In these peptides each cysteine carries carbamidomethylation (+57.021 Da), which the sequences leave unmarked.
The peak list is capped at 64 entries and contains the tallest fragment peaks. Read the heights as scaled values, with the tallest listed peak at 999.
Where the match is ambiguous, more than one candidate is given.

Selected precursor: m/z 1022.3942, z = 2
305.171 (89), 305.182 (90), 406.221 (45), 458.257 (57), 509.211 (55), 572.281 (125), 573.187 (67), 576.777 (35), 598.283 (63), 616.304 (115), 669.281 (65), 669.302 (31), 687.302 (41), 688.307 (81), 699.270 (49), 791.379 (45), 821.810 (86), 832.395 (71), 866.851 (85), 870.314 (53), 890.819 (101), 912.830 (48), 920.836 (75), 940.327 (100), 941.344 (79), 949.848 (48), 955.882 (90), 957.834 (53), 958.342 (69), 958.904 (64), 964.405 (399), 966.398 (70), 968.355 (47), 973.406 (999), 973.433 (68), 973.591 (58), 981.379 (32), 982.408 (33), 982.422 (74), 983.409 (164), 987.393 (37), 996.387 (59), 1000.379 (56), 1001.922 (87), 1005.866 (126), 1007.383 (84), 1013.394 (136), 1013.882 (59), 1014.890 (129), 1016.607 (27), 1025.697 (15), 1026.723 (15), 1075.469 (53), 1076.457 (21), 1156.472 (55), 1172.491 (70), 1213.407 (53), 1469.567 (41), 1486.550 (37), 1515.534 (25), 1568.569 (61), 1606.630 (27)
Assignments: y3 +TGK (305.182), y6 +SSH (616.304), y10 (1075.469), b5 (572.281), b6 +D (687.302), b10 (1213.407), b13 +SQS (1515.534), b15²⁺ +SH (870.314), b16²⁺ +T (920.836), y11-H2O (1172.491), y16-H3PO4²⁺ (866.851), b6-H2O (669.302), prec-H3PO4²⁺ (973.406), prec-H2O²⁺ (1013.394), prec-NH3²⁺ (1013.882)
Ranked matches:
1) GRKDDDS[Phospho]DDESQSSHTGK [99%]
Modifications: phosphorylation on S7
Theoretical neutral mass: 2042.7814 Da
Matched intensity: 38%
Backbone bonds with an ion: 8 of 17
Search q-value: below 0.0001
Protein match: E3 UFM1-protein ligase 1 (UFL1, O94874)
Protein's organism: Homo sapiens
Residues whose order the peaks leave open: G1-D5, S7-D8, D9-E10, S11-Q12, S14-H15, G17-K18

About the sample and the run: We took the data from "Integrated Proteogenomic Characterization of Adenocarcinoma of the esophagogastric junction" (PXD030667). Taxonomy: Homo sapiens. The protein sample was treated with trypsin for digestion. Instrument used: autoflex.